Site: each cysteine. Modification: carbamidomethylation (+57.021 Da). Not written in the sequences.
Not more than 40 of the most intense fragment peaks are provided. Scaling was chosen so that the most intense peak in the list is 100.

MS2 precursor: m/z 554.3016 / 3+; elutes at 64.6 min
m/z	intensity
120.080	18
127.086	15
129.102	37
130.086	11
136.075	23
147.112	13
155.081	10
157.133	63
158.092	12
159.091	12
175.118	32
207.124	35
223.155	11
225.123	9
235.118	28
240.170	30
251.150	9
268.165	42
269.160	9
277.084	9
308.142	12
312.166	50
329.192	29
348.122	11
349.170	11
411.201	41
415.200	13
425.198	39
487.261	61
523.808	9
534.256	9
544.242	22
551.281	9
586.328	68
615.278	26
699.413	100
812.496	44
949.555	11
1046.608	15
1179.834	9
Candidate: [Delta:H(2)C(2)]-LQM[Oxidation]EAPHIIVGTPGR
Conf.: probable
Calculated monoisotopic mass: 1659.8767 Da
Explained intensity: 73%
From protein: Eukaryotic initiation factor 4A-I (EIF4A1, P60842)
Protein's organism: Homo sapiens
Order not shown by the fragments: L1-Q2, G11-T12, P13-G14
Fragment matches: 127.086: internal PG-CO, 155.081: internal PG, 158.092: y1-NH3+, 175.118: y1+, 207.124: internal PH-CO, 223.155: internal HI-CO, 235.118: internal PH, 240.170: a2+, 251.150: internal HI, 268.165: b2+, 277.084: internal M[Oxidation]E, 312.166: y3-NH3+, 329.192: y3+, 348.122: internal M[Oxidation]EA, 415.200: b3+, 425.198: b7++, 487.261: y5+, 523.808: y10++, 544.242: b4+, 551.281: b5-CH4SO+, 586.328: y6+, 615.278: b5+, 699.413: y7+, 812.496: y8+, 949.555: y9+, 1046.608: y10+

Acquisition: Organism: Homo sapiens. OCI-AML5 cells treated with DMSO or 8 µM S656 for 5 h, lysed in Triton X-100 buffer, trypsin digested; Q Exactive HF with FAIMS stepping six compensation voltages, m/z 540-661 window; PEAKS X Pro and DEP analysis. Recorded for this sample: strain: OCI-AML5; material: cells. The peptides come from proteins digested with trypsin. The fragmentation method was HCD, and the measurements were made on Q Exactive HF.